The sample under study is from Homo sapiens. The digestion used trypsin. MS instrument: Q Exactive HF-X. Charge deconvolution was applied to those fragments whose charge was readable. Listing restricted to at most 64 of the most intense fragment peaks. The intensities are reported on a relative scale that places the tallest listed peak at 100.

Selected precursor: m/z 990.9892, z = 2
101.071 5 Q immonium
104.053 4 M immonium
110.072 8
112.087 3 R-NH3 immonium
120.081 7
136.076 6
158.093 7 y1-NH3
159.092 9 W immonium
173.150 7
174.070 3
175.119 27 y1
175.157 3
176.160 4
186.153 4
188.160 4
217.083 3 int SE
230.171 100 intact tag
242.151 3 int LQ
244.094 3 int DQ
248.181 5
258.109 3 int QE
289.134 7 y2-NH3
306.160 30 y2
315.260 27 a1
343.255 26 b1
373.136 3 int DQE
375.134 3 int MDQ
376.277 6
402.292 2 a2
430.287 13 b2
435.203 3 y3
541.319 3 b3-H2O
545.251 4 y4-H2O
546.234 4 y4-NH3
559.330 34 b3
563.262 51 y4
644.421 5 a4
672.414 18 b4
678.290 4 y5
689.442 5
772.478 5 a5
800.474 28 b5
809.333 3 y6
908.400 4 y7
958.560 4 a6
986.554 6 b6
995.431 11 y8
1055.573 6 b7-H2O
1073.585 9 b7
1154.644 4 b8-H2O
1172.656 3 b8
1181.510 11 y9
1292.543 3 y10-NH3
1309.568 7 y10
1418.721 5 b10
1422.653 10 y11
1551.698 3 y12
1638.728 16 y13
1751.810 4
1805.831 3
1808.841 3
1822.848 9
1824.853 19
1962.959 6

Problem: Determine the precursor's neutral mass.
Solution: By the relation M = (m/z − 1.00728) × 2, M is 1979.964 Da.

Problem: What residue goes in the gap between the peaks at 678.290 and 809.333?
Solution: The distance between the peaks is 131.043, which fits the residue mass of methionine (M), 131.040.

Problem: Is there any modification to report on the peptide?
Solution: Yes - a TMT 6/10/11-plex tag on the N-terminus.

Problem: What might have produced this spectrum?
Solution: [+229.1629]-ISELQWSVMDQEMR (very strong)

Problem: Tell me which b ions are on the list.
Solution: b1, b2, b3, b4, b5, b6, b7, b8 and b10.

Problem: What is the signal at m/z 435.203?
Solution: What appears at m/z 435.203 is y3, namely the last 3 residues (EMR), charge 1+.

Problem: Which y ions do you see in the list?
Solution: y1, y2, y3, y4, y5, y6, y7, y8, y9, y10, y11, y12 and y13.